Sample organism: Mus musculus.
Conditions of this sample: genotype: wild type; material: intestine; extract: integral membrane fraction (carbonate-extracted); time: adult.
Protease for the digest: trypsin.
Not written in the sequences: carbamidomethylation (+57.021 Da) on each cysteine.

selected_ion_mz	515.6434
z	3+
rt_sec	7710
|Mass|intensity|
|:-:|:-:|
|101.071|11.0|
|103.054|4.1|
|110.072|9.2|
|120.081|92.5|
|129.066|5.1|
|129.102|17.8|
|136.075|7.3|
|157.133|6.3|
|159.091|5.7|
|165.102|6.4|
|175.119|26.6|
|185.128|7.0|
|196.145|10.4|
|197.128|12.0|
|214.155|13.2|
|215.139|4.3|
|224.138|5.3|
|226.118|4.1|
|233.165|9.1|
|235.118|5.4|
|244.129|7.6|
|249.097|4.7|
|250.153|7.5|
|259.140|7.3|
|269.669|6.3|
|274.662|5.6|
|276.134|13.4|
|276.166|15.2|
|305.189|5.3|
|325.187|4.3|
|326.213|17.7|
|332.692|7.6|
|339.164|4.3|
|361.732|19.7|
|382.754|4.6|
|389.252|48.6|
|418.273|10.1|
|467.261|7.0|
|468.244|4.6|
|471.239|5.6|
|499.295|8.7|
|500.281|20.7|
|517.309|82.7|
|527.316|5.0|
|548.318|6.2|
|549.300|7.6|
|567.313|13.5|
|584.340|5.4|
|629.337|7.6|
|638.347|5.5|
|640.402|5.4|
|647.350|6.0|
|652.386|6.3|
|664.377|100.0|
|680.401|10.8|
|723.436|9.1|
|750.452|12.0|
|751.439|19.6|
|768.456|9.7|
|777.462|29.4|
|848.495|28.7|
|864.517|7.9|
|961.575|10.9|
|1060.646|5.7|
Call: QIDKVLALFQLTR
Reliability: firm, 99%
Mods: none; Formula: C71H121N19O19; Monoisotopic mass: 1543.9086 Da; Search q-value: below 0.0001; From protein: Hexokinase HKDC1 (Hkdc1, Q91W97); Taxon: Mus musculus
Peaks accounted for:
m/z 664.377: y5
m/z 120.081: immonium F
m/z 517.309: y4
m/z 389.252: y3
m/z 777.462: y6
m/z 848.495: y7
m/z 175.119: y1
m/z 500.281: y4-NH3
m/z 751.439: b7-NH3
m/z 276.166: y2
m/z 567.313: b5-NH3
m/z 276.134: FQ internal
m/z 214.155: a2
m/z 197.128: LT-H2O internal
m/z 750.452: b7-H2O
m/z 101.071: a1
m/z 961.575: y8
m/z 680.401: b6-NH3
m/z 768.456: b7
m/z 499.295: y4-H2O
m/z 864.517: b8-NH3
m/z 332.692: y5++
m/z 244.129: DK internal
m/z 250.153: y4-H2O++
m/z 259.140: y2-NH3
m/z 185.128: LA internal
m/z 467.261: b4-H2O
m/z 157.133: LA-CO internal
m/z 652.386: y11++
m/z 647.350: y5-NH3
m/z 1060.646: y9
m/z 584.340: b5
m/z 224.138: b2-H2O
m/z 468.244: b4-NH3
m/z 339.164: b3-H2O
m/z 215.139: LT internal